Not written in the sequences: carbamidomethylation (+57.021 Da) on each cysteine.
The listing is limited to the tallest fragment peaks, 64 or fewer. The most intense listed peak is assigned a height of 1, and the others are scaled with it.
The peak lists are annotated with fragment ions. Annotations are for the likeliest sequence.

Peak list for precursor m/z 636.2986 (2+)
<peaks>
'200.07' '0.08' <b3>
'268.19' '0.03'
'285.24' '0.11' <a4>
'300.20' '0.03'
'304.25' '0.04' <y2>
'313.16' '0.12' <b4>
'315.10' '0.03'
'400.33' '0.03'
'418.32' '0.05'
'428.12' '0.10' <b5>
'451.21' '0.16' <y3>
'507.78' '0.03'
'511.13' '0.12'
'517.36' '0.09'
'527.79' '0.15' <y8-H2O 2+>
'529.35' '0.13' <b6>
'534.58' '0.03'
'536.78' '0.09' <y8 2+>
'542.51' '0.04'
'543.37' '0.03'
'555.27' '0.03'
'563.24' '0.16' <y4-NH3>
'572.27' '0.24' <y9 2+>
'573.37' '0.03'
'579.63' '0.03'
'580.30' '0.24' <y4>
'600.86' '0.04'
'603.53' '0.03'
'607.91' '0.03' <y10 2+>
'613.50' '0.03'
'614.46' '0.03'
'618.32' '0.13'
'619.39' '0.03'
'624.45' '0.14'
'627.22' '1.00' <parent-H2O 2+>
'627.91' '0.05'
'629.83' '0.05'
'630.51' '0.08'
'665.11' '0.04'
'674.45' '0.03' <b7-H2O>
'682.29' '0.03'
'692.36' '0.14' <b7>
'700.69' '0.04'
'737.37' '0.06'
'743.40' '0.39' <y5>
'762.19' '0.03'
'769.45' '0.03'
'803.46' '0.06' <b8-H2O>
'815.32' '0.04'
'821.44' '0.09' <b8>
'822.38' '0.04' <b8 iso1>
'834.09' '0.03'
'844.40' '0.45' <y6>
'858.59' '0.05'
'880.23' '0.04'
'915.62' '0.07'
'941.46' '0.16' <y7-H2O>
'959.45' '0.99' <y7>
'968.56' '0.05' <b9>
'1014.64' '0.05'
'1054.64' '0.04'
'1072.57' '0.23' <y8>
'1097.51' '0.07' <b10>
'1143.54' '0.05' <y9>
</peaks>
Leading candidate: GAALDTYEFER
Conf.: 99%
Could also be: none close
Modified residues: none
Monoisotopic mass: 1270.5830 Da
Precursor error: -0.3 ppm
Cleavages seen: 10 of 10
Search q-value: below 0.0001

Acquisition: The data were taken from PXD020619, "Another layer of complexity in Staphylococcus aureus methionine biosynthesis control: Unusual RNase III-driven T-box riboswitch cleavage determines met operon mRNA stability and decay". Biological source: Staphylococcus aureus subsp. aureus str. Newman. Conditions of this sample: strain: Newman; material: cells; medium: chemically defined medium without methionine; treatment: methionine addition after methionine deprivation; dose: 10 mM methionine; time: 240 min after methionine addition; method: Orbitrap Elite, label-free. Proteins were proteolysed with trypsin. For these spectra the fragmentation method was CID. Fragment tolerance: 0.5 m/z.